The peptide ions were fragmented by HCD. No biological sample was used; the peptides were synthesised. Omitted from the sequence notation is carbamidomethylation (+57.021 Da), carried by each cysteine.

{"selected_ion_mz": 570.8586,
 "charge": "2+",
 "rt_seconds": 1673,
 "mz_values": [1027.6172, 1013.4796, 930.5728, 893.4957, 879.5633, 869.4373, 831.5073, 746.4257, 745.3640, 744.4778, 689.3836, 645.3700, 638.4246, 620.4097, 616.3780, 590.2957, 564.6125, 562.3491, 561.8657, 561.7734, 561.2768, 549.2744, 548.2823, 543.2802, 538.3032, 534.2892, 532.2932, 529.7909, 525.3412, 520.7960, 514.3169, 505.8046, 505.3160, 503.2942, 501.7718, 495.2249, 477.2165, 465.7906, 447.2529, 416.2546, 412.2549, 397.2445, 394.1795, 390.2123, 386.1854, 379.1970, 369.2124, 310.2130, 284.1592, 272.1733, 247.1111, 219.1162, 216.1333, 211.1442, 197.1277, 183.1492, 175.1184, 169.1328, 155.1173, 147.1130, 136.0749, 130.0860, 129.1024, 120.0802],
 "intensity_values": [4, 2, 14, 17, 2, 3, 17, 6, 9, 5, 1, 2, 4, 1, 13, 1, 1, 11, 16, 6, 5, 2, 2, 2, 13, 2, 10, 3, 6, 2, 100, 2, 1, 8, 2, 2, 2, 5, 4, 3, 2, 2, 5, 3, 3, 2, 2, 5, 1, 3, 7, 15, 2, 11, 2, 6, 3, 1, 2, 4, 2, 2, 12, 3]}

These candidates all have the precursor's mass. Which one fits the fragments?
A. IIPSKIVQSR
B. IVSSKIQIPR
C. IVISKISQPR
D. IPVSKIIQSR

Answer: D (IPVSKIIQSR). Looking at matched b and y ions, we get 5 for A, 4 for B, 4 for C and 17 for D.

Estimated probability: 99%
Annotated peaks:
169.1328 int(PV-CO)
175.1184 y1+
183.1492 a2+
197.1277 int(PV)
211.1442 b2+
216.1333 int(SK)
284.1592 int(PVS)
310.2130 b3+
390.2123 y3+
397.2445 b4+
412.2549 int(PVSK)
416.2546 y7++
465.7906 y8++
503.2942 y4+
505.3160 y9-H2O++
505.8046 y9-NH3++
514.3169 y9++
525.3412 b5+
562.3491 parent-NH3++
616.3780 y5+
620.4097 b6-H2O+
638.4246 b6+
744.4778 y6+
831.5073 y7+
879.5633 b8+
930.5728 y8+
1027.6172 y9+